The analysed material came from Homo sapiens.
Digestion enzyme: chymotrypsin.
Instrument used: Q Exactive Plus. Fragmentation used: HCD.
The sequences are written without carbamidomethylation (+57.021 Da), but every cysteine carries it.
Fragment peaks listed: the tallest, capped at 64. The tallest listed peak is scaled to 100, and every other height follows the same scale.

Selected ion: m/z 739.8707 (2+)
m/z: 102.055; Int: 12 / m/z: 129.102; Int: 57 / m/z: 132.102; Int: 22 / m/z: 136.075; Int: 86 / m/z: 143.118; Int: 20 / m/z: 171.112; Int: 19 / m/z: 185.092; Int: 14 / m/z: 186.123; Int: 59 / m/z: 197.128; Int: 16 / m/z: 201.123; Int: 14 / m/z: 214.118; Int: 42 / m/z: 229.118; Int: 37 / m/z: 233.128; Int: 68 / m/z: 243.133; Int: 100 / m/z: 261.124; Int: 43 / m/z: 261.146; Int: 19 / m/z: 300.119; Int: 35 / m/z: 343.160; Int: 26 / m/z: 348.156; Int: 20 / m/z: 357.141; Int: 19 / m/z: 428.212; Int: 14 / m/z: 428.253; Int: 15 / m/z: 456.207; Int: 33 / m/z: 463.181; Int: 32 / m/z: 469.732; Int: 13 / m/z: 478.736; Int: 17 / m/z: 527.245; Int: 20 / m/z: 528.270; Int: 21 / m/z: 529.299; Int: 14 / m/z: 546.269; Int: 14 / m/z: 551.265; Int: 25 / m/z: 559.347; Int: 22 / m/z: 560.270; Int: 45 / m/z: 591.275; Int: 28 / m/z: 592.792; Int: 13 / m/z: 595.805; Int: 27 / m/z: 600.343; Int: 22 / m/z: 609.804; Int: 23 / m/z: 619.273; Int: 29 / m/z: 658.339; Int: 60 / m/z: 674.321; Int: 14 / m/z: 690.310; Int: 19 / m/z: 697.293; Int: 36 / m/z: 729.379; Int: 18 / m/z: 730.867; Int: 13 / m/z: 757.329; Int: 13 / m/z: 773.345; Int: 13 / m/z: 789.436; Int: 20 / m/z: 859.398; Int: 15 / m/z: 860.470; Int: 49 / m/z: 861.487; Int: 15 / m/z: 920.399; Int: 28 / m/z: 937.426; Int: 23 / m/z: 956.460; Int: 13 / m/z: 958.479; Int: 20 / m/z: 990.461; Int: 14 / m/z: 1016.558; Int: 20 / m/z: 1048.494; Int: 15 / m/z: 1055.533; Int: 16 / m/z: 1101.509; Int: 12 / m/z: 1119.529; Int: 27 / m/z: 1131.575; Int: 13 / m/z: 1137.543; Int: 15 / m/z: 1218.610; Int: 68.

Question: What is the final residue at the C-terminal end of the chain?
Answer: Residue: leucine or isoleucine (L/I).

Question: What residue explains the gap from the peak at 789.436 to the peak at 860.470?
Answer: The distance between the peaks is 71.034, which fits the residue mass of alanine (A), 71.037.

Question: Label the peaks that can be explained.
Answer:
132.102 y1 +L
261.146 y2 +E
559.347 y5 +KAV
789.436 y7 +TE
860.470 y8 +A
1016.558 y10 +GV
658.339 y13^2 +PSD
261.124 b2 +YP
348.156 b3 +S
463.181 b4 +D
619.273 b6 +GV
690.310 b7 +A
920.399 b9 +TE
1048.494 b10 +K
1119.529 b11 +A
560.270 b11^2
1218.610 b12 +V
609.804 b12^2
674.321 b13^2 +E
243.133 y2-H2O
773.345 b8-H2O
1101.509 b11-H2O
551.265 b11-H2O^2
233.128 a2
591.275 a6
730.867 precursor-H2O^2
143.118 internal VA-CO
171.112 internal VA
185.092 internal PS
201.123 internal VE-CO
229.118 internal VE
300.119 internal PSD
343.160 internal DGVA
357.141 internal PSDG
428.253 internal EKAV
456.207 internal PSDGV
527.245 internal PSDGVA
102.055 Imm-E
136.075 Imm-Y

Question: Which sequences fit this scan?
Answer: YPSDGVATEKAVEL
Match confidence: firm
Other candidates: n/a

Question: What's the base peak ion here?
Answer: Identity of m/z 243.133: y2-H2O - the last 2 residues (EL), charge 1+ after loss of water.